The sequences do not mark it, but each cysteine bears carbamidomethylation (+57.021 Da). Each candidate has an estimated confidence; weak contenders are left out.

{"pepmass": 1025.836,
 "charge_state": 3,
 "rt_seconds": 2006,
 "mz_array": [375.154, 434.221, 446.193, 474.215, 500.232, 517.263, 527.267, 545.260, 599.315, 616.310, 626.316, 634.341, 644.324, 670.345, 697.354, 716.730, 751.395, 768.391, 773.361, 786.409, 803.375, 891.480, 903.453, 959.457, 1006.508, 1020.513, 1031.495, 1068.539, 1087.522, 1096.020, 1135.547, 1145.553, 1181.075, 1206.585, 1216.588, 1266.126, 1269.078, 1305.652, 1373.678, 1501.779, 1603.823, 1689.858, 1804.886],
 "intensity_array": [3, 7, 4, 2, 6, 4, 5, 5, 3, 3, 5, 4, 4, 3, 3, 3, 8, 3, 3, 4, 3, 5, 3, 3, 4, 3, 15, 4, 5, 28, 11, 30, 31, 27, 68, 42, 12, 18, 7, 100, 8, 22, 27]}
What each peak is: y4+ 434.221 | y6+ 634.341 | y8+ 891.480 | y9+ 1006.508 | y10+ 1135.547 | y11+ 1206.585 | y12+ 1305.652 | y14+ 1501.779 | y14++ 751.395 | y16+ 1689.858 | y17+ 1804.886 | y19++ 1031.495 | y20++ 1096.020 | y21++ 1145.553 | y22++ 1181.075 | y23++ 1216.588 | y24++ 1266.126 | b5+ 446.193 | b6+ 545.260 | b7+ 644.324 | b9+ 786.409 | b7-H2O+ 626.316 | b8-H2O+ 697.354 | b9-H2O+ 768.391 | a6+ 517.263 | TGTD internal 375.154
Hits:
* ATGTDVVAAVEEQDSTPVVAEDKETVASEK, 99%
Molecular formula: C128H211N33O54
Calculated mass: 3074.4779 Da
Explained intensity: 87%
Neutral mass: 3074.486 Da
Order taken from the database: A1-D5, E12-Q13, S15-T16, P17-V18, K23-E24, T25-V26, A27-K30

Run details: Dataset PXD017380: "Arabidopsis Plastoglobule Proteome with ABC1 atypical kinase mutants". organism=Arabidopsis thaliana. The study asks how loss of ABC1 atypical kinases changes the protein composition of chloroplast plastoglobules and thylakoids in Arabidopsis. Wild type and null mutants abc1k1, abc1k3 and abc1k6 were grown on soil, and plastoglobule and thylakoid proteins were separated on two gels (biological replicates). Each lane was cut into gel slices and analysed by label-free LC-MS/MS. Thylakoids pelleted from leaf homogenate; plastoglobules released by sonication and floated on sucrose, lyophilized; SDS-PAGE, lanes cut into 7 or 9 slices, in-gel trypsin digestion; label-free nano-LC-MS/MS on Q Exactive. Sample conditions: strain: Col-0; time: 2.5 weeks growth; medium: soil, 16 hour photoperiod. Digested with trypsin. What were the spectra measured on? Q Exactive.